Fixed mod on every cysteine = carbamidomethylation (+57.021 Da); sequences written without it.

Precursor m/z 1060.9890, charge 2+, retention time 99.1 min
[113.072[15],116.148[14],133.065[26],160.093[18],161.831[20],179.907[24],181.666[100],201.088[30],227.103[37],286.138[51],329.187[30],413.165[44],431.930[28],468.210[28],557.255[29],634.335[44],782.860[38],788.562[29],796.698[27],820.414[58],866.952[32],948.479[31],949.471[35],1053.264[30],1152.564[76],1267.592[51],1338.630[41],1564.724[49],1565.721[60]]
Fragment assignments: 201.088 (b2), 227.103 (int PE), 413.165 (int DAPE), 468.210 (b5-H2O), 557.255 (b6), 634.335 (y6), 782.860 (y14 2+), 820.414 (y7), 948.479 (y8), 1152.564 (y10), 1267.592 (y11), 1338.630 (y12), 1564.724 (y14), 1565.721 (y14 iso1)
Proposed peptides:
  EALGDAPEADGFQWSFAGPR: fairly high, 90%
PTMs: none
Bond coverage: 8 of 19
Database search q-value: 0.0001
Source protein: pH-sensitive adenylate cyclase Rv1264 (Rv1264, P9WMU9)
Location: 341-360
Organism: Mycobacterium tuberculosis

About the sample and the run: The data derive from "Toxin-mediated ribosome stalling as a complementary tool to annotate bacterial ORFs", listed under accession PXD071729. Origin (species): Mycobacterium tuberculosis H37Rv. enzyme=trypsin. Note that the instrument was Orbitrap Eclipse.